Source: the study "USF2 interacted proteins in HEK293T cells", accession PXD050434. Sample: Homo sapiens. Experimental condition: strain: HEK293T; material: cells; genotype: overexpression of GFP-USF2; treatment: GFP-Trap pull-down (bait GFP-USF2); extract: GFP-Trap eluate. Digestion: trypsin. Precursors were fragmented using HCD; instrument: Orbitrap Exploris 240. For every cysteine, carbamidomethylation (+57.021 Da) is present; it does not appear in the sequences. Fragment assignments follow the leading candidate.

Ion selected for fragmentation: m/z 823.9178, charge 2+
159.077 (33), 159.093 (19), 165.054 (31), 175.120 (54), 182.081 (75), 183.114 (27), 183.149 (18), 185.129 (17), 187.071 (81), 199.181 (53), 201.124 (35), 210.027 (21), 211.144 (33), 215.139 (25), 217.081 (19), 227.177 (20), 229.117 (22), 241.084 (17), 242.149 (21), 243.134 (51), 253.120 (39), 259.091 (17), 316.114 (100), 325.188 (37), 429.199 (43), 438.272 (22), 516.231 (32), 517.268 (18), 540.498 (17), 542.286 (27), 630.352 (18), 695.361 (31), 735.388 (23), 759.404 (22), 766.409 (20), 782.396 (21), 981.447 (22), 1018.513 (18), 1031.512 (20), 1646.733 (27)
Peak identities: 159.077 (a2), 182.081 (y1), 187.071 (b2), 253.120 (y2), 316.114 (b3), 325.188 (internal PLN), 429.199 (b4), 438.272 (internal PLNL), 542.286 (b5), 1018.513 (y9)
Top candidate: GEELLSPLNLEQAAY
Certainty: secure
Elemental formula: C73H115N17O26; Share of listed intensity explained: 38%; Bond coverage: 7 of 14; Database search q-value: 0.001; Source protein: Unconventional myosin-Ic (MYO1C, O00159); Position in protein: 362-376; Organism: Homo sapiens; Cleavage: one end was not made by the enzyme